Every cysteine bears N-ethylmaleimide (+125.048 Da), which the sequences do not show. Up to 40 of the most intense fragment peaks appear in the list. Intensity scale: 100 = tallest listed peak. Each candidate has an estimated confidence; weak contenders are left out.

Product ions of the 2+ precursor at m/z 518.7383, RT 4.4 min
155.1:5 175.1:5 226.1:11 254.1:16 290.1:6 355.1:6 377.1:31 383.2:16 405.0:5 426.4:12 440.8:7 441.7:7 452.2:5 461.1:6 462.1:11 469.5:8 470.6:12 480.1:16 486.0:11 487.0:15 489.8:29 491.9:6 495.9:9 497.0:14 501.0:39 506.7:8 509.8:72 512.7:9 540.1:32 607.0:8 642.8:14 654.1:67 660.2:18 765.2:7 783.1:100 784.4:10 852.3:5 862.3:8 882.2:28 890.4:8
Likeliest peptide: GPVENYSDR
Chance of being right: 99%
Alternative assignments: none found
Modifications: none | Chemical formula: C43H65N13O17 | Theoretical neutral mass: 1035.4621 Da | Mass error: -0.1 ppm | Share of listed intensity explained: 65% | Bond coverage: 7 of 8 | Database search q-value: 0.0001 | Precursor neutral mass: 1035.462 Da | Residues whose order the peaks leave open: G1-P2
Explained peaks:
* 175.1 = y1
* 290.1 = y2
* 377.1 = y3
* 540.1 = y4
* 654.1 = y5
* 783.1 = y6
* 882.2 = y7
* 155.1 = b2
* 254.1 = b3
* 383.2 = b4
* 497.0 = b5
* 660.2 = b6
* 862.3 = b8
* 765.2 = y6-H2O
* 480.1 = b5-NH3
* 226.1 = a3
* 355.1 = a4
* 509.8 = precursor-H2O^2+

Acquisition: Proteins were subjected to digestion with trypsin. Instrument = Orbitrap Fusion Lumos; fragmentation = CID. Low-resolution MS/MS; allow 0.5 m/z on fragment masses.